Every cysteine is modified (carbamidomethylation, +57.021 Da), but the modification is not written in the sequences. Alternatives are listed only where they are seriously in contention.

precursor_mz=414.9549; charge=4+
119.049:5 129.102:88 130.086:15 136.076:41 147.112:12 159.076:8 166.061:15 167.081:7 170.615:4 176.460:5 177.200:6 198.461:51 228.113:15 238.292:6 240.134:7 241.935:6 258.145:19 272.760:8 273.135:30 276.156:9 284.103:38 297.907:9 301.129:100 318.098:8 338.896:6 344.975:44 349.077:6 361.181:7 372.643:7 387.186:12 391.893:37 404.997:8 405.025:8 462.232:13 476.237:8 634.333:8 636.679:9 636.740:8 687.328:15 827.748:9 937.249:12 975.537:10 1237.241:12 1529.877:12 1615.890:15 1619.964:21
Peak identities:
| m/z | ion |
|---|---|
| 147.112 | y1 +K |
| 276.156 | y2 +E |
| 476.237 | y4 +AE |
| 687.328 | y6 +PN |
| 301.129 | b2 +YH |
| 129.102 | y1-H2O |
| 130.086 | y1-NH3 |
| 258.145 | y2-H2O |
| 387.186 | y3-H2O |
| 273.135 | a2 |
| 136.076 | imm(Y) |
Best match: YHPDKNKSPNAEEK
Estimated probability: 0.90
Modifications: none | Chemical formula: C71H109N21O25 | Precursor mass error: +0.1 ppm | Matched intensity: 44% | Bond coverage: 5 of 13 | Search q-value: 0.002

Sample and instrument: This one is from Schistosoma mansoni. Conditions of this sample: material: esophageal fragment; time: adult, 45 days after mouse infection. The protein sample was treated with trypsin for digestion.